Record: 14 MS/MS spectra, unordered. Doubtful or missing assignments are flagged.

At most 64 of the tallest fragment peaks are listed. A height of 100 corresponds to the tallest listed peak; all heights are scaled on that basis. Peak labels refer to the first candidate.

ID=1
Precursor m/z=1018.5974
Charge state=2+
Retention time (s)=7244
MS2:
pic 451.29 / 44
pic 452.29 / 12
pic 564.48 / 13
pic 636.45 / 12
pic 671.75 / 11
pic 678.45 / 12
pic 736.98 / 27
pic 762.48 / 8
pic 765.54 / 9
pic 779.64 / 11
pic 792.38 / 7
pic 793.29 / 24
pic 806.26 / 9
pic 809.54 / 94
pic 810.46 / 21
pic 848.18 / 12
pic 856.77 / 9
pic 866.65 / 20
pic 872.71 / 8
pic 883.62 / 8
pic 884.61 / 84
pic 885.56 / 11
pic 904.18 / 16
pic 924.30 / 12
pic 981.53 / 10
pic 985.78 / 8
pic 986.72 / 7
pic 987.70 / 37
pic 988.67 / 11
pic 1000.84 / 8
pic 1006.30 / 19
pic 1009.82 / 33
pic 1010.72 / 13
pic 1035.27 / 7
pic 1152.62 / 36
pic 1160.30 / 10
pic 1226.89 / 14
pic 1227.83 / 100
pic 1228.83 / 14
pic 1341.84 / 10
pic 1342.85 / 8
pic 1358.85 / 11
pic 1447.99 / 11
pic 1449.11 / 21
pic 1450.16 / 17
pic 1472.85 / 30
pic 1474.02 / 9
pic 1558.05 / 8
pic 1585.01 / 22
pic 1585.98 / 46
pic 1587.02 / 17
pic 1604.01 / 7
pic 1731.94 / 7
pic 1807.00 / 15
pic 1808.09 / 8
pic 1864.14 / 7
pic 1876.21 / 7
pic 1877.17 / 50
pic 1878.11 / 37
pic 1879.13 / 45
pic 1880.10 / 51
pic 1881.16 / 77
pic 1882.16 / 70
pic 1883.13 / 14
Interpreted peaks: 451.29 (y1), 452.29 (b1), 564.48 (y2), 678.45 (y3), 736.98 (b7²⁺), 792.38 (y4-NH3), 809.54 (y4), 810.46 (y4 M+1), 856.77 (a2), 866.65 (b2-H2O), 884.61 (b2), 885.56 (b2 M+1), 987.70 (a3), 1009.82 (prec-H2O²⁺), 1152.62 (y7), 1227.83 (b5), 1228.83 (b5 M+1), 1341.84 (b6-NH3), 1342.85 (b6-NH3 M+1), 1358.85 (b6), 1472.85 (b7), 1474.02 (b7 M+1), 1558.05 (a8), 1585.01 (y8), 1585.98 (b8), 1587.02 (b8 M+1)
Rank 1: (tmtpro)-FK(tmtpro)MPDMNIK(tmtpro)
Confidence: 0.95
Matched intensity: 51%
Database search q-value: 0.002
Protein's organism: Homo sapiens

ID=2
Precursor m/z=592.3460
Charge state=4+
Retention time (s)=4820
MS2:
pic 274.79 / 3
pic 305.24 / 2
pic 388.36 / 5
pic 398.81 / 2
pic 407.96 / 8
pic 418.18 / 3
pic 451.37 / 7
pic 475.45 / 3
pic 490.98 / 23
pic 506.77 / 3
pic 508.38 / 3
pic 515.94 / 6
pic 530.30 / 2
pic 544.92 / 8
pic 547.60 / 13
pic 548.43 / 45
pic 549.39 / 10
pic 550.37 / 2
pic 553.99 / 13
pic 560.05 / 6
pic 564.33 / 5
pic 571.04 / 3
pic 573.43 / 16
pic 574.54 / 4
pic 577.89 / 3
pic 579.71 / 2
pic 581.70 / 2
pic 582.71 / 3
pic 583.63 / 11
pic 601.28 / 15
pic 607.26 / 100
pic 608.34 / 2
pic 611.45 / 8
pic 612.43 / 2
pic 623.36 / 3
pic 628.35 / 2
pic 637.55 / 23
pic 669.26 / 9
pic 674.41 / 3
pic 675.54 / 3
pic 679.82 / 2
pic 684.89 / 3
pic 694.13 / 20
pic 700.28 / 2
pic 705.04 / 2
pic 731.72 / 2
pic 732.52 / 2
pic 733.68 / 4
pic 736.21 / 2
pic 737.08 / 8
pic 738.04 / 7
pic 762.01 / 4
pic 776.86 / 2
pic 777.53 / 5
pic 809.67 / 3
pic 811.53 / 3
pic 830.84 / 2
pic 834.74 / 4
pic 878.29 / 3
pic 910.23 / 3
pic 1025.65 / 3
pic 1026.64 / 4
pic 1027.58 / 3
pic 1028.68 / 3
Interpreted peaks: 407.96 (b5²⁺), 418.18 (b1), 475.45 (b2), 490.98 (y3²⁺), 515.94 (b7²⁺), 547.60 (y4²⁺), 548.43 (y2), 549.39 (y2 M+1), 573.43 (b8²⁺), 607.26 (b11³⁺), 611.45 (y5²⁺), 637.55 (b9²⁺), 669.26 (y6²⁺), 694.13 (b10²⁺), 733.68 (y7²⁺)
Rank 1: (tmtpro)-LGHSDSEDQLK(tmtpro)PK(tmtpro)
Confidence: 0.99
Matched intensity: 60%
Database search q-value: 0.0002
Protein's organism: Homo sapiens

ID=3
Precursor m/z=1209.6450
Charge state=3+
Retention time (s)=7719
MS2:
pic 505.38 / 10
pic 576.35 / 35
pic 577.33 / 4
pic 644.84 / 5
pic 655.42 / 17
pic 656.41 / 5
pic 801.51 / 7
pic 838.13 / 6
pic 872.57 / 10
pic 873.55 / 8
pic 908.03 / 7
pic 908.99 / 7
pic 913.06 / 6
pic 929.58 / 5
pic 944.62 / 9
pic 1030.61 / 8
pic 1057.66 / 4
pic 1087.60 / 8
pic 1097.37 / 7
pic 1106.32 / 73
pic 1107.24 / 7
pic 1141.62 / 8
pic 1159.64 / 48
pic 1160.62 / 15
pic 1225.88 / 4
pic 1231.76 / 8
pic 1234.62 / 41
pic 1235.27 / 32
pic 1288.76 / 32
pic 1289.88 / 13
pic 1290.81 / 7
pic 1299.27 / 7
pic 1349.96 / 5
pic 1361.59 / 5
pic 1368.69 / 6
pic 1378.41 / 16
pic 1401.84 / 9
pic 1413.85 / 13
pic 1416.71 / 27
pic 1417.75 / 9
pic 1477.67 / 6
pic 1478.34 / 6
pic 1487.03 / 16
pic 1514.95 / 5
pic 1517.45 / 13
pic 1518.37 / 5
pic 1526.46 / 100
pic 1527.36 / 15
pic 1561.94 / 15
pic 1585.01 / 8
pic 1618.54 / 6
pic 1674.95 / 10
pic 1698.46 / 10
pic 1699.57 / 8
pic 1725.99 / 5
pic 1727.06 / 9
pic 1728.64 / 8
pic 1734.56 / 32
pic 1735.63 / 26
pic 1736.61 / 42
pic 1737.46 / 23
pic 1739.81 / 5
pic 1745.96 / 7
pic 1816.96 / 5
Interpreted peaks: 505.38 (b2), 576.35 (b3), 577.33 (b3 M+1), 644.84 (y10²⁺), 655.42 (y6), 656.41 (y6 M+1), 801.51 (b5), 838.13 (y13²⁺), 872.57 (b6), 908.99 (y15²⁺), 929.58 (b7), 944.62 (y16²⁺), 1030.61 (b8), 1057.66 (y18²⁺), 1087.60 (y7), 1106.32 (y19²⁺), 1141.62 (b9-H2O), 1159.64 (b9), 1160.62 (b9 M+1), 1231.76 (y9), 1234.62 (y21²⁺), 1288.76 (y10), 1289.88 (y10 M+1), 1299.27 (y22²⁺), 1349.96 (y23²⁺), 1378.41 (y24²⁺), 1401.84 (y11), 1413.85 (y25²⁺), 1416.71 (b11), 1417.75 (b11 M+1), 1487.03 (b24²⁺), 1514.95 (y12), 1517.45 (y27-H2O²⁺), 1526.46 (y27²⁺), 1561.94 (y28²⁺), 1585.01 (b26²⁺), 1618.54 (y29²⁺), 1674.95 (y13), 1698.46 (b28²⁺), 1727.06 (b29²⁺), 1739.81 (b14), 1745.96 (y14), 1816.96 (y15)
Rank 1: (tmtpro)-SLAPQAGTEPC(cam)PPEAAAC(cam)LLGGSK(tmtpro)PVNLGR
Confidence: 0.99
Matched intensity: 72%
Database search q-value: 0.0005
Protein's organism: Homo sapiens

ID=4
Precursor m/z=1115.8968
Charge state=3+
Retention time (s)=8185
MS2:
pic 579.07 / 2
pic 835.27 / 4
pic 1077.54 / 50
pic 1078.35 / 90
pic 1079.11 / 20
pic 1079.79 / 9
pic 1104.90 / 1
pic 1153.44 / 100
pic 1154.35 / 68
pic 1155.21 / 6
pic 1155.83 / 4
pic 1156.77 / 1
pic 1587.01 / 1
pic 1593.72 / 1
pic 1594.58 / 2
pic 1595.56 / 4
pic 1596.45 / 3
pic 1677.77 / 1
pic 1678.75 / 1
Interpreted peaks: 835.27 (y9²⁺), 1677.77 (b12), 1678.75 (b12 M+1)
Rank 1: (tmtpro)-AEGEWEDQEALDYFSDK(tmtpro)ESGK(tmtpro)
Confidence: 0.60

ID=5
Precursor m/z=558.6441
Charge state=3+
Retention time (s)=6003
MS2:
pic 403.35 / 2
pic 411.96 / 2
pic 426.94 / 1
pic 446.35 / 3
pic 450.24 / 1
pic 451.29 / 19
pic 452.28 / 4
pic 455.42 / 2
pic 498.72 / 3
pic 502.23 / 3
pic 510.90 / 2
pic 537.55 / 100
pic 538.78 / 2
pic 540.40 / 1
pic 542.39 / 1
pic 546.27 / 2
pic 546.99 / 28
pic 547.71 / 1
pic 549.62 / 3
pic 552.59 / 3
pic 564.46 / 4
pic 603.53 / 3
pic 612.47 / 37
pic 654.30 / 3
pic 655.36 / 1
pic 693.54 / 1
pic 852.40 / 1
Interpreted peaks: 446.35 (b6-H2O²⁺), 451.29 (y1), 452.28 (y1 M+1), 455.42 (b6²⁺), 498.72 (b7²⁺), 546.99 (b8-H2O²⁺), 564.46 (y2), 612.47 (b9²⁺), 654.30 (b3), 655.36 (b3 M+1)
Rank 1: (tmtpro)-MMSPTGSNLK(tmtpro)
Confidence: 0.90
Matched intensity: 44%
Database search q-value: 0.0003
Protein's organism: Homo sapiens

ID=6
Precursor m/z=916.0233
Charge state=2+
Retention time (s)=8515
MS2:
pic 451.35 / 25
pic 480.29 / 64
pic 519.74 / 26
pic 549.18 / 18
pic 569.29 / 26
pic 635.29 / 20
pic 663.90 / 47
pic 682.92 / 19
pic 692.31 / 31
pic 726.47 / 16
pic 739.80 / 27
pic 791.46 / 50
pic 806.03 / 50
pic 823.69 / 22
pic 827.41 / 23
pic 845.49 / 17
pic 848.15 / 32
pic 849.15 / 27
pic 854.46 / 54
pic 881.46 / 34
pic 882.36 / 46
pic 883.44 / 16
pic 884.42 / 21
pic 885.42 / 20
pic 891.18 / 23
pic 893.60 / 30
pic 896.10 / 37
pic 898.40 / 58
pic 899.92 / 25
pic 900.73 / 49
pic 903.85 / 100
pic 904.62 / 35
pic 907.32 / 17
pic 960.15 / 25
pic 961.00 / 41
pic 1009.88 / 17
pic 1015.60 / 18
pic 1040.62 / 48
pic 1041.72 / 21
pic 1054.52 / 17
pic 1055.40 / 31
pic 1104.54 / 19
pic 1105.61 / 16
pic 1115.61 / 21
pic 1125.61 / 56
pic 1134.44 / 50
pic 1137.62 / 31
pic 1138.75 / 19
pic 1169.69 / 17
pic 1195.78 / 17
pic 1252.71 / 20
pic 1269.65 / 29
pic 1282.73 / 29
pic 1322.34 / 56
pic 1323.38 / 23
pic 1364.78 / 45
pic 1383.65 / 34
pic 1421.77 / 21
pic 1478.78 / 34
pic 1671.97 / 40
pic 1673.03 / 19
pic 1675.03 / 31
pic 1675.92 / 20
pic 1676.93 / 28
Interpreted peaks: 451.35 (y1), 549.18 (b2), 726.47 (y3), 791.46 (b4), 854.46 (y4), 907.32 (prec-H2O²⁺), 1040.62 (y5), 1041.72 (y5 M+1), 1169.69 (y6), 1252.71 (b7), 1282.73 (y7)
Rank 1: (tmtpro)-LMLEWQFQK(tmtpro)
Confidence: 0.90
Matched intensity: 16%
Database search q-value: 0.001
Protein's organism: Homo sapiens

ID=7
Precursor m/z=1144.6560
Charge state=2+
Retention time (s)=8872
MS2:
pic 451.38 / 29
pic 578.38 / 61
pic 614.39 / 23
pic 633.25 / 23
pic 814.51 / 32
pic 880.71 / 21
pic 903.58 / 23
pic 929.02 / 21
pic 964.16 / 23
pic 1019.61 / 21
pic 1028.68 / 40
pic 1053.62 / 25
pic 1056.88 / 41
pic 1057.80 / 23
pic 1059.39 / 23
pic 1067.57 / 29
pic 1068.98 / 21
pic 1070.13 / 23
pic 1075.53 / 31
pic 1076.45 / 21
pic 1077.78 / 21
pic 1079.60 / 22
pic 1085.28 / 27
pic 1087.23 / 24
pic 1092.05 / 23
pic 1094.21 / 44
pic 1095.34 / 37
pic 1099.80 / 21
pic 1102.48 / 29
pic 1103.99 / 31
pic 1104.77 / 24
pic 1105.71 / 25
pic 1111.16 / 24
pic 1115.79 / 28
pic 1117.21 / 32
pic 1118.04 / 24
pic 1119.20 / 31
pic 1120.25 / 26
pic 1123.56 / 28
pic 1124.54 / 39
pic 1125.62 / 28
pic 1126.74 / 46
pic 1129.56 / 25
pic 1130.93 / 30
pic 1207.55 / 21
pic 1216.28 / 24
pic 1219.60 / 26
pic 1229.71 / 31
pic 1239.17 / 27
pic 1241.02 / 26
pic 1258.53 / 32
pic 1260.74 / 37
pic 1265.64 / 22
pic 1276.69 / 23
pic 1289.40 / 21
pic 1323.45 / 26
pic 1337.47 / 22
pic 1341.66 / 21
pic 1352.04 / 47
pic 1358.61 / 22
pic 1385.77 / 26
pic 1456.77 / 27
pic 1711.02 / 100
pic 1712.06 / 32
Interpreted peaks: 451.38 (y1), 578.38 (b3), 614.39 (y2), 814.51 (y4), 903.58 (b6), 1028.68 (y6), 1129.56 (b8-H2O), 1260.74 (b9), 1385.77 (y9), 1456.77 (b11-H2O), 1711.02 (y12), 1712.06 (y12 M+1)
Rank 1: (tmtpro)-SADPEVMLLTLSLYK(tmtpro)
Confidence: 0.90
Matched intensity: 25%
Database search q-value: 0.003
Protein's organism: Homo sapiens

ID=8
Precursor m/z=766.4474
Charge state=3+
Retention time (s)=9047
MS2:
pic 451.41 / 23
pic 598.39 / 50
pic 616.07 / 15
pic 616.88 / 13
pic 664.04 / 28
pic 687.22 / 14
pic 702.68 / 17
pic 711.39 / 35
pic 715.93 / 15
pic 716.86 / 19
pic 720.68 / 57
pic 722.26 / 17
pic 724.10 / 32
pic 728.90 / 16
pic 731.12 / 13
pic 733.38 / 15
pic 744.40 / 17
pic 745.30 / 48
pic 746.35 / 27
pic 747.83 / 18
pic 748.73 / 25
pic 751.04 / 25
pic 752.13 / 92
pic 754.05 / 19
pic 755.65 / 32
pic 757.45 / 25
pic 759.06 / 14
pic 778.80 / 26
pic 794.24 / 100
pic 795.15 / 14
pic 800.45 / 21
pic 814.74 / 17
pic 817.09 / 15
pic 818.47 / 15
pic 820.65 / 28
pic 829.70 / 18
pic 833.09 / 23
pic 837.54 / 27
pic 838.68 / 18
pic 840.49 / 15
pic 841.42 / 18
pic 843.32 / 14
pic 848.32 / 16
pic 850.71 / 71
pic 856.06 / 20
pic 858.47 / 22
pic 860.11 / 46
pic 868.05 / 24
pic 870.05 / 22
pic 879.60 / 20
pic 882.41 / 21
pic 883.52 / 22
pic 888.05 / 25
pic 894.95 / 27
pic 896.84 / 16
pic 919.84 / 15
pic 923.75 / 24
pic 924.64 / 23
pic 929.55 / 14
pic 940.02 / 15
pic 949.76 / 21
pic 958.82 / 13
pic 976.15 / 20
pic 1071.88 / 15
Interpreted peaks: 451.41 (y1), 598.39 (y2), 664.04 (b8²⁺), 711.39 (y3), 720.68 (b9²⁺), 794.24 (b10²⁺), 818.47 (b4-H2O), 850.71 (b11²⁺), 858.47 (y4)
Rank 1: (tmtpro)-RLDFTEFLLM(ox)IFK(tmtpro)
Confidence: 0.95
Matched intensity: 25%
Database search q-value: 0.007
Protein's organism: Homo sapiens

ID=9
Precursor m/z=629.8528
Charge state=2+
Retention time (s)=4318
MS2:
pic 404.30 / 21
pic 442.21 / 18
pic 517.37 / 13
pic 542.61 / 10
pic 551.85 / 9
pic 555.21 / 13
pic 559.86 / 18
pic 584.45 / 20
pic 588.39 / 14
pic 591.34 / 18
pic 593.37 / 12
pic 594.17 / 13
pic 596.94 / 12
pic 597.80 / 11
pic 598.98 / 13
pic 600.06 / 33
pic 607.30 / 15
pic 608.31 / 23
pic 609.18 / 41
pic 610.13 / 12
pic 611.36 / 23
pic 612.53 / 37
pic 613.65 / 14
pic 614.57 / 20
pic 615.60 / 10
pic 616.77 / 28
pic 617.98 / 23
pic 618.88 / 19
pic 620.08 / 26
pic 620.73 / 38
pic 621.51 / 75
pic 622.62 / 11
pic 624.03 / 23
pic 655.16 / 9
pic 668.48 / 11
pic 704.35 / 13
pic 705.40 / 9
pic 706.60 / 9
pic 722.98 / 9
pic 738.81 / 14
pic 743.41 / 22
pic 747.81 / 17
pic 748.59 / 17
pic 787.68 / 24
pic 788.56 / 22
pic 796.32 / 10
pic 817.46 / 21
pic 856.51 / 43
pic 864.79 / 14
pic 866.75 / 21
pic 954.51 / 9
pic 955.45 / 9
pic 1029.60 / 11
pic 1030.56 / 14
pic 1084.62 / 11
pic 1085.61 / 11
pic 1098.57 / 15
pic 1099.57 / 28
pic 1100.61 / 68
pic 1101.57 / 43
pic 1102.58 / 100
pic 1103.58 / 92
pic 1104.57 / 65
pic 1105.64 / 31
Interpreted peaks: 442.21 (b1), 555.21 (b2), 591.34 (y4), 620.73 (prec-H2O²⁺), 668.48 (b3), 704.35 (y5), 817.46 (y6), 1084.62 (b6)
Rank 1: (tmtpro)-HLLQQC(cam)R
Confidence: 0.90
Matched intensity: 10%
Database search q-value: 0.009
Protein's organism: Homo sapiens

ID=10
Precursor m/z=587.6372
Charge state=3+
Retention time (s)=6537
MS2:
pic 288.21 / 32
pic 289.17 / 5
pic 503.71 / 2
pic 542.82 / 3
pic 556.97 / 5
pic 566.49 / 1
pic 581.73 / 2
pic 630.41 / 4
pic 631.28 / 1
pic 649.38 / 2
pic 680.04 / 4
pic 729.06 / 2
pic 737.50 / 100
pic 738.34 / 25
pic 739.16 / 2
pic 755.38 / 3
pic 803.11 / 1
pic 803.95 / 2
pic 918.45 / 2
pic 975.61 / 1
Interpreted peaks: 288.21 (y2), 503.71 (y8²⁺), 556.97 (b7²⁺), 630.41 (b8²⁺), 649.38 (y5), 680.04 (b9²⁺), 737.50 (b10²⁺), 755.38 (b4), 918.45 (b5)
Rank 1: (tmtpro)-SYAEYGHFVDIR
Confidence: 0.99
Matched intensity: 77%
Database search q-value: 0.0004
Protein's organism: Homo sapiens

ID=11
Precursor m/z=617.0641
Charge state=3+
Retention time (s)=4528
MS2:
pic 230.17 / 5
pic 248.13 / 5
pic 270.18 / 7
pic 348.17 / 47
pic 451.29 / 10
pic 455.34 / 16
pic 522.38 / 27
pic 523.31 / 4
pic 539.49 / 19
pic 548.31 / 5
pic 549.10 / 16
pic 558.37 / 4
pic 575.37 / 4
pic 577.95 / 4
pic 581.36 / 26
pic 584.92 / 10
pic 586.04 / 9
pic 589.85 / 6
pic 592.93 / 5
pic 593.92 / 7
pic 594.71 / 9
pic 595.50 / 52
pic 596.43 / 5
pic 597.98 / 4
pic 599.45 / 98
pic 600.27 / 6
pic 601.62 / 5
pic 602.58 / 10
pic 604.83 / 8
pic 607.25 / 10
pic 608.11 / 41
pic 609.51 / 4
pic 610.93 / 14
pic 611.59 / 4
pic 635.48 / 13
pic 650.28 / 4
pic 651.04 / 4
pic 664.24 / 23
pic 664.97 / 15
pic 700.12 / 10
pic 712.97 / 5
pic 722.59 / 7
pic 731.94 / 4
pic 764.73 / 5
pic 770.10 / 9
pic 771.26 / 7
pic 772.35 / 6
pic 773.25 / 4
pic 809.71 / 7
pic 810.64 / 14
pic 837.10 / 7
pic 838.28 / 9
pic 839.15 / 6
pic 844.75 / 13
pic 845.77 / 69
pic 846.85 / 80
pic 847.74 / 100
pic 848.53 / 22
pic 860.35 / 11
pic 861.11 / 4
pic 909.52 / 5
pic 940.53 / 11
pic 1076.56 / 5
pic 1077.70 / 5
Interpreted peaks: 451.29 (y1), 455.34 (b3²⁺), 522.38 (y2), 523.31 (y2 M+1), 539.49 (b5²⁺), 608.11 (b6²⁺), 635.48 (y3), 664.24 (b7²⁺), 700.12 (b8²⁺), 722.59 (y8²⁺), 909.52 (b3), 940.53 (y6)
Rank 1: (tmtpro)-TAK(tmtpro)PAHIAK(tmtpro)
Confidence: 0.99
Matched intensity: 19%
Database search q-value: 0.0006
Protein's organism: Homo sapiens

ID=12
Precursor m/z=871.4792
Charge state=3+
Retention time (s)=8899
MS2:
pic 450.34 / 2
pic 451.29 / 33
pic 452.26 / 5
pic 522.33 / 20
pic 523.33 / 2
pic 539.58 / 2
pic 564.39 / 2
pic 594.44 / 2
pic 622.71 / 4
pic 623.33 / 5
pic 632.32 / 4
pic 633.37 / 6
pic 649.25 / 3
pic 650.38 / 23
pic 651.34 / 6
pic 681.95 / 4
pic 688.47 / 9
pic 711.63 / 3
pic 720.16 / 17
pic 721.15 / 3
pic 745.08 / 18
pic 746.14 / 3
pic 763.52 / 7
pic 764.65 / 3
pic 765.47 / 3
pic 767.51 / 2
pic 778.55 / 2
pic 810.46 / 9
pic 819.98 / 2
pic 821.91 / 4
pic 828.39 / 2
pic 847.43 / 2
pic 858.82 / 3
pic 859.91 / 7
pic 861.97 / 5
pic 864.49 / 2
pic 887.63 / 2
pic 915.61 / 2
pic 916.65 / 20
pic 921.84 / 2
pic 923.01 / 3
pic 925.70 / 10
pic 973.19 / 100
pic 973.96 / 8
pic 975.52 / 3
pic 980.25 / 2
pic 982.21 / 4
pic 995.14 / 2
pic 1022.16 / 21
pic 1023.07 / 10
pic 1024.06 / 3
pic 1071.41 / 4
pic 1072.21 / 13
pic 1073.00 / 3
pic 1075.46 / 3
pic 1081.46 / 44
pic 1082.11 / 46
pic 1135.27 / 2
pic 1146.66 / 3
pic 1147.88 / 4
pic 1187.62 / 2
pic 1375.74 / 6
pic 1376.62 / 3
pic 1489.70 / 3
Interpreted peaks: 451.29 (y1), 452.26 (y1 M+1), 522.33 (y2), 523.33 (y2 M+1), 633.37 (y3-NH3), 650.38 (y3), 651.34 (y3 M+1), 688.47 (b10²⁺), 745.08 (b11²⁺), 763.52 (y4), 764.65 (y4 M+1), 810.46 (b12²⁺), 864.49 (y5), 916.65 (b14-H2O²⁺), 925.70 (b14²⁺), 973.19 (b15-H2O²⁺), 975.52 (y6-H2O), 1081.46 (b17²⁺), 1187.62 (b8), 1375.74 (b10), 1376.62 (b10 M+1)
Rank 1: (tmtpro)-VGELNEQLGMLMETIQAK(tmtpro)
Confidence: 0.90
Matched intensity: 59%
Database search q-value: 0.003
Protein's organism: Homo sapiens

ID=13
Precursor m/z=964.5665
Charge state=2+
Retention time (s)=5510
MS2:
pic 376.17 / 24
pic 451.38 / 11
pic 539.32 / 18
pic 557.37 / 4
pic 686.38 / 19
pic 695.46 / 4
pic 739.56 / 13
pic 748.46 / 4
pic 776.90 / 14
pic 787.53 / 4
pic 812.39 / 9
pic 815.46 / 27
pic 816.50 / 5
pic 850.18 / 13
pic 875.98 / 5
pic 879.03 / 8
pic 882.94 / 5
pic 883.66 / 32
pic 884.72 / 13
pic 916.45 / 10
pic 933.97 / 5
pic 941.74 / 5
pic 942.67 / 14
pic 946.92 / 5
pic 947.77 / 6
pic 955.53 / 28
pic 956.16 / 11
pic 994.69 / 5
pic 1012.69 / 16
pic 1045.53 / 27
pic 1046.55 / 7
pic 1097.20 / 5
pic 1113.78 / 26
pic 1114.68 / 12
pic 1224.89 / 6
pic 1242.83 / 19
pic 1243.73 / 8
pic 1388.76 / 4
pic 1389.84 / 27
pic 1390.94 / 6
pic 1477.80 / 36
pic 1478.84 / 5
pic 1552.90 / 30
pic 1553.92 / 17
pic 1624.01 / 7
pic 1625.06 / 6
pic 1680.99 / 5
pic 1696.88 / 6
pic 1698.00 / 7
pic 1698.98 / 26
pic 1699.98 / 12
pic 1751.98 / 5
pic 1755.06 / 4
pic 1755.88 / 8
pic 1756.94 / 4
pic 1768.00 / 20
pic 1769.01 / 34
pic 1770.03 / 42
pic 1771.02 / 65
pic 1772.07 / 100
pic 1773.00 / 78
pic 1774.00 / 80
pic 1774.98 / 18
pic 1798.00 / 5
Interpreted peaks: 376.17 (b1), 451.38 (y1), 539.32 (b2), 557.37 (y4²⁺), 686.38 (b3), 695.46 (y6²⁺), 739.56 (b7²⁺), 776.90 (y7²⁺), 787.53 (a4), 815.46 (b4), 816.50 (b4 M+1), 883.66 (y2), 884.72 (y2 M+1), 916.45 (b5), 955.53 (prec-H2O²⁺), 994.69 (y3-H2O), 1012.69 (y3), 1045.53 (b6), 1046.55 (b6 M+1), 1113.78 (y4), 1114.68 (y4 M+1), 1224.89 (y5-H2O), 1242.83 (y5), 1243.73 (y5 M+1), 1389.84 (y6), 1390.94 (y6 M+1), 1477.80 (b7), 1478.84 (b7 M+1), 1552.90 (y7), 1553.92 (y7 M+1)
Rank 1: (tmtpro)-AYFETEK(tmtpro)K(tmtpro)
Confidence: 0.99
Matched intensity: 43%
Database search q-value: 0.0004
Protein's organism: Homo sapiens

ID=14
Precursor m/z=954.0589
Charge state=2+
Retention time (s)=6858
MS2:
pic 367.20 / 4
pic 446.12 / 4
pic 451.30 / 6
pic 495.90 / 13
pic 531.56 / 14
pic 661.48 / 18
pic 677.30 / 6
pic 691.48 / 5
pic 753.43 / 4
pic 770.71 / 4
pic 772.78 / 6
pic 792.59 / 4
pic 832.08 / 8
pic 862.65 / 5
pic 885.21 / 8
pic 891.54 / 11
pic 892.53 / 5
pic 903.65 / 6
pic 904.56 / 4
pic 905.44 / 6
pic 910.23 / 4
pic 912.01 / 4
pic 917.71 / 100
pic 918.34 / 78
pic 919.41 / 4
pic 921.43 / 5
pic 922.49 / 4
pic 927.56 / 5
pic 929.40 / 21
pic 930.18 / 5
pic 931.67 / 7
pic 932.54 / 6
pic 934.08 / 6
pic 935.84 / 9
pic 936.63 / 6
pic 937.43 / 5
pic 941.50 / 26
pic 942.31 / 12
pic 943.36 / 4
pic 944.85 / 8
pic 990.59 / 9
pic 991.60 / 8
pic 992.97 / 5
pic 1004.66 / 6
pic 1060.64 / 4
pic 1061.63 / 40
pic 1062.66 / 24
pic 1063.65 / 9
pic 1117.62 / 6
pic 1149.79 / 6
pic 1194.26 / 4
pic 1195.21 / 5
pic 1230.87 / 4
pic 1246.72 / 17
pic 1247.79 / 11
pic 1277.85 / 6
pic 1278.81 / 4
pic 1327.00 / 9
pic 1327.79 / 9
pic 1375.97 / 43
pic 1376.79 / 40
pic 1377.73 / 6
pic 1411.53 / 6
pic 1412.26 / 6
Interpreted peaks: 451.30 (y1), 661.48 (y3), 677.30 (b3), 903.65 (y5), 904.56 (y5 M+1), 905.44 (b5), 944.85 (prec-H2O²⁺), 1004.66 (b6), 1117.62 (b7), 1230.87 (y8), 1246.72 (b8), 1247.79 (b8 M+1), 1327.79 (y9-H2O)
Rank 1: (tmtpro)-EQDVEVLEPLK(tmtpro)
Confidence: 0.90
Matched intensity: 14%
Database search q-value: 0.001
Protein's organism: Homo sapiens

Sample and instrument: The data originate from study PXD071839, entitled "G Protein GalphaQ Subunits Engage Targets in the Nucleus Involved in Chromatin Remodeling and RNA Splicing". Biological source: Homo sapiens. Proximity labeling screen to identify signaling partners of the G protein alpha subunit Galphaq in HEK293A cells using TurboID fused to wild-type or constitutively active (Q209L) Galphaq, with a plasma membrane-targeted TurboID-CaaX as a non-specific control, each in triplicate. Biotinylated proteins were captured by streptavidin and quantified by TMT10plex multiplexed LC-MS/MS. Conditions of this sample: strain: HEK293A; material: cells; extract: streptavidin pulldown of biotinylated proteins; multiplexed conditions: Galphaq(Q209L)-TurboID, Galphaq(wild type)-TurboID, TurboID-CaaX control. Enzyme: trypsin. Instrument = Orbitrap Fusion; fragmentation = CID. Fragments were measured at unit resolution, so match them within 0.5 m/z.